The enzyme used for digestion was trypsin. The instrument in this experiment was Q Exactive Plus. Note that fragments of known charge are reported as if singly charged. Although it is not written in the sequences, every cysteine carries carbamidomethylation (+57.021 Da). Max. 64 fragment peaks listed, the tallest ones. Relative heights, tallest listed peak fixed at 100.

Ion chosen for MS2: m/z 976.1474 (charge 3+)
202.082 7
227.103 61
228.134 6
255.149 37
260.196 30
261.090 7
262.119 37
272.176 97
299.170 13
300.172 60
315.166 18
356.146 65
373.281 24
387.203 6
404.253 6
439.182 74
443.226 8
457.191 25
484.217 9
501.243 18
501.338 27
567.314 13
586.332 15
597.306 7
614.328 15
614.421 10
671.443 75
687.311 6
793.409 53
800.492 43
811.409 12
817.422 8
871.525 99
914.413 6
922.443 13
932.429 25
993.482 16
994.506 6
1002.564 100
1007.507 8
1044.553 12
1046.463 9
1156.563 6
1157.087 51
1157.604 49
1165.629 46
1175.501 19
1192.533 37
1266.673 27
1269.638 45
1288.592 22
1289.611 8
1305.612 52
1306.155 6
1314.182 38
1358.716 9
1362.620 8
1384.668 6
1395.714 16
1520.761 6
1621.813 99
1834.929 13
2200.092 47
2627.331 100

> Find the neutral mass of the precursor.
Take the m/z, subtract 1.00728, multiply what remains by 3, and you get 2925.420 Da.

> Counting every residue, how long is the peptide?
Residues: 26.

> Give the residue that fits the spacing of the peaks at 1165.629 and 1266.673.
Taking the difference yields 101.044, in agreement with threonine (T), residue mass 101.048.

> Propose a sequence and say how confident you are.
FNLSGANLDMELPEETYMAEGLQIIK
How sure: 99%

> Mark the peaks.
y2 (260.20); y3 (373.28); y4 (501.34); y5 (614.42); y6 (671.44); y7 (800.49); y8 (871.53); y9 (1002.56); y10 (1165.63); y11 (1266.67); y12 (1395.71); y14 (1621.81); y14 2+ (811.41); b2 (262.12); b8 (817.42); b11 (1192.53); b12 (1305.61); b5-H2O (501.24); b7-NH3 (687.31); b10-NH3 (1046.46); b11-NH3 (1175.50); b12-NH3 (1288.59); b13-H2O (1384.67); internal-PE (227.10); internal-NL (228.13); internal-ME (261.09); internal-ANL (299.17); internal-NLS (315.17); internal-PEE (356.15); internal-PEET (457.19)

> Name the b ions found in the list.
b2, b8, b11 and b12.